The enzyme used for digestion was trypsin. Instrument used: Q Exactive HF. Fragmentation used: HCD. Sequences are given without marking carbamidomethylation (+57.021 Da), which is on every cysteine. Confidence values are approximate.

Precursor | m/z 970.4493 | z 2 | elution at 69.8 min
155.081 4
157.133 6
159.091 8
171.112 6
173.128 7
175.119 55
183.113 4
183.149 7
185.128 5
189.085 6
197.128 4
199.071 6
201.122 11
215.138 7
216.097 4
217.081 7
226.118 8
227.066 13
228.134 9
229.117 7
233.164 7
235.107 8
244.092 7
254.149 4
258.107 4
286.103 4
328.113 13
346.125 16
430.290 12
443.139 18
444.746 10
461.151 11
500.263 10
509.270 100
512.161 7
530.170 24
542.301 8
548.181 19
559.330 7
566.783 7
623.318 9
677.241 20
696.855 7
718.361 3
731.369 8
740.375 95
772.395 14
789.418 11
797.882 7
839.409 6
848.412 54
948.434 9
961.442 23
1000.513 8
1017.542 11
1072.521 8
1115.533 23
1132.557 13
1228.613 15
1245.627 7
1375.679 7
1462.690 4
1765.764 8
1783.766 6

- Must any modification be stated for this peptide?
  Yes, the peptide bears acetylation on the N-terminus.

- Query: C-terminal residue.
  It is arginine (R).

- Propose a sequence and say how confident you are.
  [Acetyl]-SDTDSFIDEVTEEVRR
Reliability: very strong, 99%

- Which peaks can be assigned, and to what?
  173.128 (int(VT-CO)) | 175.119 (y1) | 183.113 (int(VT-H2O)) | 201.122 (int(VT)) | 217.081 (a2) | 227.066 (b2-H2O) | 229.117 (int(ID)) | 235.107 (int(SF)) | 328.113 (b3-H2O) | 346.125 (b3) | 430.290 (y3) | 443.139 (b4-H2O) | 461.151 (b4) | 500.263 (y8-H2O^2+) | 509.270 (y8^2+) | 530.170 (b5-H2O) | 542.301 (y4-NH3) | 548.181 (b5) | 559.330 (y4) | 566.783 (y9^2+) | 623.318 (y10^2+) | 677.241 (b6-H2O) | 696.855 (y11^2+) | 731.369 (y12-H2O^2+) | 740.375 (y12^2+) | 772.395 (y6-NH3) | 789.418 (y6) | 797.882 (y13^2+) | 839.409 (y14-H2O^2+) | 848.412 (y14^2+) | 961.442 (parent-H2O^2+) | 1000.513 (y8-NH3) | 1017.542 (y8) | 1115.533 (y9-NH3) | 1132.557 (y9) | 1228.613 (y10-NH3) | 1245.627 (y10) | 1375.679 (y11-NH3) | 1765.764 (b15)

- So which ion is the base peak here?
  Ion y8^2+ is the peak at m/z 509.270: the last 8 residues (EVTEEVRR), charge 2+.

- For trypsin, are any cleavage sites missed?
  Yes: after R15 (1 in all).

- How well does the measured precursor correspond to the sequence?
  Error +1.7 ppm vs. calculated m/z 970.4476.